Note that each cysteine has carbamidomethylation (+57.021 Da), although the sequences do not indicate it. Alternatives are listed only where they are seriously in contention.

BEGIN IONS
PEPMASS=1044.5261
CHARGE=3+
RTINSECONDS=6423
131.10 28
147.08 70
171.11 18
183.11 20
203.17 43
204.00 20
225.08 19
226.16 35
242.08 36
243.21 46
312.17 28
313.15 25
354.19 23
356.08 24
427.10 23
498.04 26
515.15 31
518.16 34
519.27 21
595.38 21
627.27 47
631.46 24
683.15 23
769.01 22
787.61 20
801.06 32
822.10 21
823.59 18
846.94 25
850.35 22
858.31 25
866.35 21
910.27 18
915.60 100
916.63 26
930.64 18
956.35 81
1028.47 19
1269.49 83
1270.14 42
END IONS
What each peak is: 915.60 is y_8, 1269.49 is y_23++, 956.35 is y_17++, 147.08 is y_1, 242.08 is b_2, 518.16 is y_4, 515.15 is y_9++, 916.63 is y_8 isotope, 858.31 is y_7 or y_15++, 631.46 is y_5, 595.38 is b_6, 225.08 is b_2-NH3, 1028.47 is y_9
ID: IQAGPQPEEAAEPVDFSSSYLGQVLNTRK 90%
Modifications: none
Molecular formula: C137H215N37O47
Monoisotopic mass: 3130.5571 Da
Matched intensity: 45%
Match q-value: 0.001
Observed mass: 3130.556 Da
Order not shown by the fragments: I1-Q2, A3-Q6, P7-E12, P13-Y20, G22-V24, N26-R28

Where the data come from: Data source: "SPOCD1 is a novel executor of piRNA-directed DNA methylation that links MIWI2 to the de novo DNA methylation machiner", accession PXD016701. Species sampled: Mus musculus. The peptides result from digestion with trypsin. Fragmentation: HCD; instrument: Orbitrap Fusion Lumos. The fragment scans are low resolution (about ±0.5 m/z).